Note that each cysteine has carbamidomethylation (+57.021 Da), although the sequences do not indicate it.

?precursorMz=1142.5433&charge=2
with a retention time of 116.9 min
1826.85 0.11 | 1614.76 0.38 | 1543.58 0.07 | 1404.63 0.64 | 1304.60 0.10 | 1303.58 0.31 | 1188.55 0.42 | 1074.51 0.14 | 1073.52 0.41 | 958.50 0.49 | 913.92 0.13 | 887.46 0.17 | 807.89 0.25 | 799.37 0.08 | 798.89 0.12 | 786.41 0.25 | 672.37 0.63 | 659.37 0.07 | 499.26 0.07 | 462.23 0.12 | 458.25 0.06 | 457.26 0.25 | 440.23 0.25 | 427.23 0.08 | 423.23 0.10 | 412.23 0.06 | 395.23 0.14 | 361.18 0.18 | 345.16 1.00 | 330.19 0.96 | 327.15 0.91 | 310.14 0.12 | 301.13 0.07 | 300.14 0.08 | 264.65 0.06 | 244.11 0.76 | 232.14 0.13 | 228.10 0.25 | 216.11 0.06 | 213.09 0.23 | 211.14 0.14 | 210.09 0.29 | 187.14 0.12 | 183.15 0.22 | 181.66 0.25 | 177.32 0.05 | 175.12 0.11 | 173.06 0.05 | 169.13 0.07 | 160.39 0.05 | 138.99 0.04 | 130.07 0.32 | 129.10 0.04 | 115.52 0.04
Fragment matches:
175.12: y1 +R
232.14: y2 +G
361.18: y3 +E
462.23: y4 +T
672.37: y6 +PL
786.41: y7 +N
887.46: y8 +T
958.50: y9 +A
1073.52: y10 +D
1188.55: y11 +D
1303.58: y12 +D
1404.63: y13 +T
1614.76: y15 +PI
807.89: y15^2
1826.85: y17 +PD
244.11: b2 +GW
345.16: b3 +T
799.37: y15-NH3^2
327.15: b3-H2O
440.23: b4-H2O
216.11: a2
183.15: internal IP-CO
211.14: internal IP
213.09: internal PD
310.14: internal PDP
423.23: internal IPDP
Best candidate: GWTIPDPITDDDATNPLTEGR
Certainty: firm, 99%
Modified residues: none
Molecular formula: C98H150N26O37
Calculated monoisotopic mass: 2283.0655 Da
Share of listed intensity explained: 68%
Protein match: Possible lipid carrier protein or keto acyl-CoA thiolase (Rv0914c, I6XWJ8)
Position in protein: 195-215
Protein's organism: Mycobacterium tuberculosis
Observed mass: 2283.072 Da

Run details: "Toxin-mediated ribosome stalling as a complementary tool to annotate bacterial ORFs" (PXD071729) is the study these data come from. The sample was taken from Mycobacterium tuberculosis H37Rv. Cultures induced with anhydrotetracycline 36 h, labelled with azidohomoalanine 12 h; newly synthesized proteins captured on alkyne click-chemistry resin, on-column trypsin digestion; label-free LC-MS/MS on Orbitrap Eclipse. The digestion used trypsin. Which instrument? Orbitrap Eclipse.